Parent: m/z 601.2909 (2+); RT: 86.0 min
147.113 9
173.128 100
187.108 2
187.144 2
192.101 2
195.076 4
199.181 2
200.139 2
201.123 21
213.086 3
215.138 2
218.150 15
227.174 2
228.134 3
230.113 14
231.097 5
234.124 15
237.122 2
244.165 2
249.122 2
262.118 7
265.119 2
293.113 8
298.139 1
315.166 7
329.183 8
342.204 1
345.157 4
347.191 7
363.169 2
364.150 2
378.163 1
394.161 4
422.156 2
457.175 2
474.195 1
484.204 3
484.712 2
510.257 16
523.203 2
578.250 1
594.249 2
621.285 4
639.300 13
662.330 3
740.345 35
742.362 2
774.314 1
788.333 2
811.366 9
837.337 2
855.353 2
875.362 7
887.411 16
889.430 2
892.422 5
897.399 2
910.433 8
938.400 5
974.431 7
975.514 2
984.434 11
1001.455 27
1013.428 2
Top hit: SLNFTEYEAK 99%
Elemental formula: C54H80N12O19 | Theoretical neutral mass: 1200.5663 Da | Mass error: +0.8 ppm | Bonds covered: 8 of 9 | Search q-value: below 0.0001 | Protein: Leucine--tRNA ligase (leuS, Q6MQU3) | Location: 2-11
Peak identities:
ion	m/z
y1	147.113
y2	218.150
y3	347.191
y4	510.257
y5	639.300
y6	740.345
y7	887.411
y8	1001.455
b2	201.123
b3	315.166
b8	984.434
y2-H2O	200.139
y3-H2O	329.183
y5-H2O	621.285
b3-NH3	298.139
a2	173.128
internal-TE-H2O	213.086
internal-LN	228.134
internal-TE	231.097
internal-NF-CO	234.124
internal-FT	249.122
internal-NF	262.118
internal-EY-CO	265.119
internal-EY	293.113
internal-NFT-H2O	345.157
internal-NFT	363.169
internal-YEA	364.150
internal-FTE	378.163
internal-TEY	394.161
internal-EYE	422.156
internal-TEYE	523.203

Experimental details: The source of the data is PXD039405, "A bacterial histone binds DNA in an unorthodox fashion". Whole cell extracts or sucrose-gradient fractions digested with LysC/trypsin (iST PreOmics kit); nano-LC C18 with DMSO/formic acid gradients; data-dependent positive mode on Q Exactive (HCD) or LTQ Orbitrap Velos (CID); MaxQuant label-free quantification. Sample details: organism: Bdellovibrio bacteriovorus; material: cells; extract: whole cell extract; method: Q Exactive, HCD, 120 min gradient. The protease used was trypsin. Fragmented by HCD.